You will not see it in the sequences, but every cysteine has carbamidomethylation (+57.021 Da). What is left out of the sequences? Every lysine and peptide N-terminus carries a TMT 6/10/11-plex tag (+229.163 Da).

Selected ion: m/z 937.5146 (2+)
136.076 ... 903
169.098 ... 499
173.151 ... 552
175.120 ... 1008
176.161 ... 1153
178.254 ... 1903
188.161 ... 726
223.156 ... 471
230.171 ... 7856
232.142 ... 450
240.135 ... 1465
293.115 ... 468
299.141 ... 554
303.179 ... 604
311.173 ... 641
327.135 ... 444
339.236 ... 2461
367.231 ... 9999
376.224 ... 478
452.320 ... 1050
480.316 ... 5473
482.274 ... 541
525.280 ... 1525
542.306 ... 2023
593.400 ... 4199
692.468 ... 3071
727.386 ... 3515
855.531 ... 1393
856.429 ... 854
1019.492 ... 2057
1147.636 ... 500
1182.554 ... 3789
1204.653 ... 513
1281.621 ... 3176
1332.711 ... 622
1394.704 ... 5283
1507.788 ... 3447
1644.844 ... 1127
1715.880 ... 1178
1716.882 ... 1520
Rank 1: HILVYYEGQPAAAGR (prob. 99%)
Modified residues: only the fixed ones; Molecular formula: C83[13C]4H133N22[15N]O23; Calculated mass: 1873.0049 Da; Precursor error: +5.2 ppm; Share of listed intensity explained: 88%; Backbone bonds with an ion: 12 of 14; Protein: GCN5-related N-acetyltransferase (Dhaf_3245, B8G1L1); Protein positions: 46-60; Taxon: Desulfitobacterium hafniense; Measured neutral mass: 1873.015 Da; Stretches of unproven order: P10-A12
Fragment ions:
y1	175.120
y2	232.142
y3	303.179
y6	542.306
y8	727.386
y9	856.429
y10	1019.492
y11	1182.554
y12	1281.621
y13	1394.704
y14	1507.788
b1	367.231
b2	480.316
b3	593.400
b4	692.468
b5	855.531
b7	1147.636
b8	1204.653
b9	1332.711
y6-NH3	525.280
a1	339.236
a2	452.320
PA internal	169.098
PAA internal	240.135
YE internal	293.115
YY-CO internal	299.141
PAAA internal	311.173
YY internal	327.135
LVY internal	376.224
immonium Y	136.076
whole tag	230.171

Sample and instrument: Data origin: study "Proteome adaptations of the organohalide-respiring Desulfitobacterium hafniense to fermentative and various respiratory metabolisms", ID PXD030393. The specimen is from Desulfitobacterium hafniense DCB-2. Sample details: strain: DCB-2; material: cells; extract: OFF-Gel peptide fraction; fraction: 09. Proteins were cut into peptides with trypsin. Data were collected with HCD fragmentation on Orbitrap Fusion Lumos.